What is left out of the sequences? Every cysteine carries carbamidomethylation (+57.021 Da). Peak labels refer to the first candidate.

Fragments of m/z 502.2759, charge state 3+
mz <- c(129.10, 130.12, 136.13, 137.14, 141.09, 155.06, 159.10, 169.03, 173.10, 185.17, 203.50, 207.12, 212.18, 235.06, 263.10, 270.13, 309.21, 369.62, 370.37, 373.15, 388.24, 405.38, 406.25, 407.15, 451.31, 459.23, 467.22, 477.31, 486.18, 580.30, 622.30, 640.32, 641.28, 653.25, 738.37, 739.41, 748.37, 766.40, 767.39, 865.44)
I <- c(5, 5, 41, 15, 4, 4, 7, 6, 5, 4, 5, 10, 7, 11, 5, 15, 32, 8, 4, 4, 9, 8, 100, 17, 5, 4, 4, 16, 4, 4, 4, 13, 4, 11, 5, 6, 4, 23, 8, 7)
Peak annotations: 136.13 is Y immonium | 141.09 is b3^2+ | 159.10 is W immonium | 212.18 is y2 | 263.10 is b3-H2O | 309.21 is y3 | 370.37 is y7^2+ | 388.24 is y4-H2O | 406.25 is y4 | 407.15 is y4 iso1 | 459.23 is y5-H2O | 467.22 is b4 | 477.31 is y5 | 622.30 is y6-H2O | 640.32 is y6 | 641.28 is y6 iso1 | 653.25 is b6 | 739.41 is y7 | 748.37 is b7-H2O | 766.40 is b7 | 767.39 is b7 iso1 | 865.44 is b8
Call: SGK[+8.0142]WEGLVYAPPGK[+8.0142] (prob. 0.99)
Modified residues: a heavy SILAC label on K3 and a heavy SILAC label on K14 | Molecular formula: C58[13C]12H105N13[15N]4O19 | Theoretical neutral mass: 1503.8057 Da | Precursor error: +0.1 ppm | Intensity explained: 73% | Protein match: Thyroid hormone receptor-associated protein 3 (THRAP3, Q9Y2W1) | Measured neutral mass: 1503.806 Da | Residues the ladder does not order: S1-K3, E5-G6, G13-K14

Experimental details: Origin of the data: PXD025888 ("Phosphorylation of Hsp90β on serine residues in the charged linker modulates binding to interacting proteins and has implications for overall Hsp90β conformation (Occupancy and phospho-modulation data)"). Organism: Homo sapiens. Measurements were performed with Orbitrap Fusion as the instrument. Fragments were measured at unit resolution, so match them within 0.5 m/z.